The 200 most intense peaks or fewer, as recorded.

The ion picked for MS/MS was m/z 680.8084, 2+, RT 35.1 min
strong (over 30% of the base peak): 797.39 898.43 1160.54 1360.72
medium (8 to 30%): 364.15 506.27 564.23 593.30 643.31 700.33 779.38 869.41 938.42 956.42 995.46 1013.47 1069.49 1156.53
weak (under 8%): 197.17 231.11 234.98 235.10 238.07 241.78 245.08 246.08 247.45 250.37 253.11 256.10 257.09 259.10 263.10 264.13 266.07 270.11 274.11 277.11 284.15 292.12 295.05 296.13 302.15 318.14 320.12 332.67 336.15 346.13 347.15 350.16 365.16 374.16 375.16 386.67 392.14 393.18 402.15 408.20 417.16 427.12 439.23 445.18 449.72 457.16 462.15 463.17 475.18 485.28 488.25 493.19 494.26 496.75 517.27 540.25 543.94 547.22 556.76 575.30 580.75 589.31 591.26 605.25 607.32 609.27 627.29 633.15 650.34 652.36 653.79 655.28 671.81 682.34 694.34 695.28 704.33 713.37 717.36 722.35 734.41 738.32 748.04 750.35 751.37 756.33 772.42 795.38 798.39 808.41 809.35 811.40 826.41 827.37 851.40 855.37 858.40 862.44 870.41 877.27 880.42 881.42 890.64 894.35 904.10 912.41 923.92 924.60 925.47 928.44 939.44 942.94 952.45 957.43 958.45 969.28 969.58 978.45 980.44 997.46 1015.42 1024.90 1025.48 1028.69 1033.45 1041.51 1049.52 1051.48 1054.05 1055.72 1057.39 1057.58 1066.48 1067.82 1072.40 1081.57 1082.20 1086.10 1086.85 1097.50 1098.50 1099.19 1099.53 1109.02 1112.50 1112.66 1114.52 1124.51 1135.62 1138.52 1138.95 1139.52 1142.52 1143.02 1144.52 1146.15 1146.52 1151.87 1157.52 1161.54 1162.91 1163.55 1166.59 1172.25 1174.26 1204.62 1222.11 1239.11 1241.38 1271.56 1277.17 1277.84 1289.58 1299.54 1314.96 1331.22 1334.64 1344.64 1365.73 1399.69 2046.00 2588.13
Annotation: 292.12 -> y_2 +SW, 506.27 -> y_4 +TL, 643.31 -> y_5 +H, 700.33 -> y_6 +G, 797.39 -> y_7 +P, 898.43 -> y_8 +T, 449.72 -> y_8^2+, 1013.47 -> y_9 +D, 1160.54 -> y_10 +F, 580.75 -> y_10^2+, 1289.58 -> y_11 +E, 463.17 -> b_4, 564.23 -> b_5 +T, 855.37 -> b_8 +PGH, 956.42 -> b_9 +T, 1069.49 -> b_10 +L, 1156.53 -> b_11 +S, 274.11 -> y_2-H2O, 488.25 -> y_4-H2O, 779.38 -> y_7-H2O, 880.42 -> y_8-H2O, 995.46 -> y_9-H2O, 1142.52 -> y_10-H2O, 1271.56 -> y_11-H2O, 938.42 -> b_9-H2O, 1051.48 -> b_10-H2O, 1138.52 -> b_11-H2O, 827.37 -> a_8, 671.81 -> prec-H2O^2+, 235.10 -> internal-FD-CO, 263.10 -> internal-FD, 346.13 -> internal-FDT-H2O, 364.15 -> internal-FDT, 392.14 -> internal-EFD, 393.18 -> internal-TPGH, 439.23 -> internal-HTLS, 493.19 -> internal-EFDT, 593.30 -> internal-PGHTLS, 798.39 -> y_7 isotope, 881.42 -> y_8-H2O isotope, 939.44 -> b_9-H2O isotope, 957.43 -> b_9 isotope, 1139.52 -> b_11-H2O isotope, 1157.52 -> b_11 isotope, 1161.54 -> y_10 isotope
Likeliest peptide: AEFDTPGHTLSW
Match confidence: 0.99
Monoisotopic mass: 1359.6095 Da
Intensity explained: 57%
Bond coverage: 11 of 11
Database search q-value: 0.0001
Residues whose order the peaks leave open: none

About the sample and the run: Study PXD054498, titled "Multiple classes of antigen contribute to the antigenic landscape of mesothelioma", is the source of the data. This one is from Homo sapiens. Conditions of this sample: material: pleural effusion cells; clinical group: epithelioid malignant pleural mesothelioma; extract: HLA class I peptides (W6/32 immunoprecipitation). The peptides were not produced by a protease digestion step. The spectra were recorded on Bruker Daltonics timsTOF series.